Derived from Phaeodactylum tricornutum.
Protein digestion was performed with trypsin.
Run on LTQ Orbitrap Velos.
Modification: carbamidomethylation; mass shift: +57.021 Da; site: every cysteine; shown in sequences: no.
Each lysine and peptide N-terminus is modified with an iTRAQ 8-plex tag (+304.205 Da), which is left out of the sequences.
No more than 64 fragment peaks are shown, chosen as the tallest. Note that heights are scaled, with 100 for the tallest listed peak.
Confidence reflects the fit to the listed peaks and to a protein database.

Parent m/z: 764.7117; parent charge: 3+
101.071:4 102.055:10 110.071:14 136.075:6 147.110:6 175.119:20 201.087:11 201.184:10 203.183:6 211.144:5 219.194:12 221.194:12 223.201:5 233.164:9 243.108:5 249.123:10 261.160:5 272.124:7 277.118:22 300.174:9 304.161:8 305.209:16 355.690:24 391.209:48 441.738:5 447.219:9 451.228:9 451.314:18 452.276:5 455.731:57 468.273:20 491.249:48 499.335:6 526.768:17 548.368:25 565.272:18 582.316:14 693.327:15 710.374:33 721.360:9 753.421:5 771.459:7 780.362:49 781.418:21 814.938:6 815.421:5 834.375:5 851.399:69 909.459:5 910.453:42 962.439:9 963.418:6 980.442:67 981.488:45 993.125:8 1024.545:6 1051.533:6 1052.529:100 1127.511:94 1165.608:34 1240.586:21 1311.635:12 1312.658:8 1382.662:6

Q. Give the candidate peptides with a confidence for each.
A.
1. YNQAEAALFEASQNFER: confident

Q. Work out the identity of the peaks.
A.
ion	m/z
y1	175.119
y2	304.161
y3	451.228
y4	565.272
y5	693.327
y6	780.362
y7	851.399
y8	980.442
y9	1127.511
y10	1240.586
y11	1311.635
y12	1382.662
b1	468.273
b2	582.316
b3	710.374
b4	781.418
b5	910.453
b6	981.488
b7	1052.529
b8	1165.608
b9	1312.658
y7-NH3	834.375
y8-H2O	962.439
y8-NH3	963.418
a4	753.421
int. AE	201.087
int. LF-CO	233.164
int. NQ	243.108
int. FE-CO	249.123
int. LF	261.160
int. AEA	272.124
int. FE	277.118
imm. Q	101.071
imm. E	102.055
imm. Y	136.075
cleaved tag	305.209